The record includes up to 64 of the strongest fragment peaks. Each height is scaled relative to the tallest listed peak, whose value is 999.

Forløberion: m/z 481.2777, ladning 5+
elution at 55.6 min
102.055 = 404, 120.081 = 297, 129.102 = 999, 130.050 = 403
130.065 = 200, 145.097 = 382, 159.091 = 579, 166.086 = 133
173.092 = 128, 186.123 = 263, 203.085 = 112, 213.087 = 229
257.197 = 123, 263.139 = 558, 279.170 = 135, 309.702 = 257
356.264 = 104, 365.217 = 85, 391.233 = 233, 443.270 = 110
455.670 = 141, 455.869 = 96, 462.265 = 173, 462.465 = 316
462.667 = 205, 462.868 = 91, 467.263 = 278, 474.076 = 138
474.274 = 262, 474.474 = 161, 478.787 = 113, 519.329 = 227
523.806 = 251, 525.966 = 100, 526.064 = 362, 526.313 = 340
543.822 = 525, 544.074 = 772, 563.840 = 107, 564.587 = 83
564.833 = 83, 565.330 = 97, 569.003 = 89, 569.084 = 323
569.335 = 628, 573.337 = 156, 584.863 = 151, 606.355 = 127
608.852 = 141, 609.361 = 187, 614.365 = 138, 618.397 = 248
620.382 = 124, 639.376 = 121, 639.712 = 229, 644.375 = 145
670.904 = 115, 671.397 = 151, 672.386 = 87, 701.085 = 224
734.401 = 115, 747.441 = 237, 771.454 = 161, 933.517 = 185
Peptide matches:
#1 (ac)-STAGKVIKC(cam)KAAVLWEVKKPF - confident, 99%
Modifications: acetylation on the N-terminus and carbamidomethylation on C9; Molecular formula: C112H184N28O28S; Intensity explained: 40%; Species: Homo sapiens; Precursor neutral mass: 2401.352 Da; Order not fixed by the main ion series: T2-A3, G4-K5, I7-K8, C9-K10
Identified fragments: immonium W 159.091; y2 263.139; a1 102.055; b1 130.050; immonium F 120.081; y7²⁺ 467.263; y5²⁺ 309.702; y8²⁺ 523.806; y5 618.397; y6 747.441; y3 391.233; b2-H2O 213.087; y16³⁺ M+1 639.712; y4 519.329; y18³⁺ 701.085; y7 933.517; y9²⁺ 573.337; y11²⁺ 644.375; y10²⁺ 608.852; y1 166.086; y15³⁺ 606.355; y16³⁺ 639.376; VKK internal 356.264; y13³⁺ 525.966; y6-H2O²⁺ 365.217

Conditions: Taxon: Homo sapiens. The fragmentation method was HCD.